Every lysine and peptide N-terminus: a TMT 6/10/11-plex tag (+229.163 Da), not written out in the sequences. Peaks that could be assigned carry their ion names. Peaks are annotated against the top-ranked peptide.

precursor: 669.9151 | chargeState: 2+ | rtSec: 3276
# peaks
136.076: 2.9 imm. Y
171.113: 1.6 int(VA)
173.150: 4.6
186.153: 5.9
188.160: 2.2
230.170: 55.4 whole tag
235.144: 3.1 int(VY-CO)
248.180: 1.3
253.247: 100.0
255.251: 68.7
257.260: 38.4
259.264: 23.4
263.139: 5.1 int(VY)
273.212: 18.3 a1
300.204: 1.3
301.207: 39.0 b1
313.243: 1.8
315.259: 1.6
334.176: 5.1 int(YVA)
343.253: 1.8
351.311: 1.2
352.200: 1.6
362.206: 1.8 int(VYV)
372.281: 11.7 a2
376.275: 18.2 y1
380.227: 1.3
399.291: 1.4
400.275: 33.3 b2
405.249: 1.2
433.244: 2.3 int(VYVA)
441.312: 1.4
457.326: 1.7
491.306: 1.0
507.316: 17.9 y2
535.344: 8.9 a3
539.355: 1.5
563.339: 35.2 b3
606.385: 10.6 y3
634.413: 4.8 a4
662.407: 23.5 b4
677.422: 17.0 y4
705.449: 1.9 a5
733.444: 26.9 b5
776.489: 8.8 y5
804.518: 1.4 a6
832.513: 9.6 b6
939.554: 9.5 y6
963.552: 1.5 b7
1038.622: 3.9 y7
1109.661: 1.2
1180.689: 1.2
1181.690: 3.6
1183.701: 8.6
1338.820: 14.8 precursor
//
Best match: AVYVAVMK [high, 99%]
Modified residues: only the fixed ones; Explained intensity: 59%; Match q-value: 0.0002; Measured neutral mass: 1337.816 Da; Order taken from the database: none

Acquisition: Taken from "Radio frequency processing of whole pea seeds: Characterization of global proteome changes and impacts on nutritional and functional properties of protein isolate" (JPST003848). The sample material stems from Lathyrus oleraceus subsp. oleraceus. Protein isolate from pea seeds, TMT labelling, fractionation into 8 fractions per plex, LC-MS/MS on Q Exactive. Conditions of this sample: material: seed protein isolate. Cleaved with trypsin. The mass spectrometer used for acquisition was Q Exactive.